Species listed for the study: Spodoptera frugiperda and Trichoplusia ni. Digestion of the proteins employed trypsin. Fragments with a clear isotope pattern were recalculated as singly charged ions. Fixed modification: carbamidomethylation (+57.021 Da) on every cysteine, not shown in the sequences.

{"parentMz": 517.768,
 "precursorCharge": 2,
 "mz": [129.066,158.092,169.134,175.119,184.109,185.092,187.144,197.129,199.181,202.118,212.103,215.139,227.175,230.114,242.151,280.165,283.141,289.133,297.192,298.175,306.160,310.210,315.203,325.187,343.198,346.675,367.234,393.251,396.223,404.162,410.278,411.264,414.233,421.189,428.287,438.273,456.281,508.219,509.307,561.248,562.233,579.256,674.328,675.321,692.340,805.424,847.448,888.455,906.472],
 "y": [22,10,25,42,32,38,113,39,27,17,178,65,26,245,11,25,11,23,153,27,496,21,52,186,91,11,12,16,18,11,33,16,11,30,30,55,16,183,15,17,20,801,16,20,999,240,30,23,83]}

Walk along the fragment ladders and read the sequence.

The precursor has m/z 517.768 and charge 2+, which gives a neutral mass of 1033.521 Da.

y series, read from the C-terminus, starting from water plus a proton (19.018):
y1 175.119: +156.101 = R
y2 306.160: +131.041 = M
y3 421.189: +115.029 = D
y4 508.219: +87.030 = S
y5 579.256: +71.037 = A
y6 692.340: +113.084 = L/I
y7 805.424: +113.084 = L/I
y8 906.472: +101.048 = T
Whole peptide (MH+) minus the last y ion: 128.06 = a gap that could be Q, or A + G

Reading the b ions from the N-terminus, with a proton (1.007) as the start:
b ion 129.066: +128.059 = a gap that could be Q, or A + G
b ion 230.114: +101.048 = T
b ion 343.198: +113.084 = L/I
b ion 456.281: +113.083 = L/I

Result: <gap 128.059>TLLASDMR, incomplete where a mass is shown. L stands for leucine or isoleucine, which have the same mass.

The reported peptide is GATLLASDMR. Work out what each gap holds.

Gap 128.059 -> GA (128.059)
Its calculated mass is 1033.523 Da, and the precursor gives 1033.521.

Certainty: 0.99
Annotated peaks:
| m/z | ion |
|---|---|
| 129.066 | b2 |
| 158.092 | y1-NH3 |
| 175.119 | y1 |
| 187.144 | internal TL-CO |
| 197.129 | internal TL-H2O |
| 199.181 | internal LL-CO |
| 202.118 | a3 |
| 212.103 | b3-H2O |
| 215.139 | internal TL |
| 227.175 | internal LL |
| 230.114 | b3 |
| 289.133 | y2-NH3 |
| 306.160 | y2 |
| 315.203 | a4 |
| 325.187 | b4-H2O |
| 343.198 | b4 |
| 346.675 | y6++ |
| 404.162 | y3-NH3 |
| 421.189 | y3 |
| 428.287 | a5 |
| 438.273 | b5-H2O |
| 456.281 | b5 |
| 508.219 | y4 |
| 509.307 | b6-H2O |
| 561.248 | y5-H2O |
| 562.233 | y5-NH3 |
| 579.256 | y5 |
| 674.328 | y6-H2O |
| 692.340 | y6 |
| 805.424 | y7 |
| 888.455 | y8-H2O |
| 906.472 | y8 |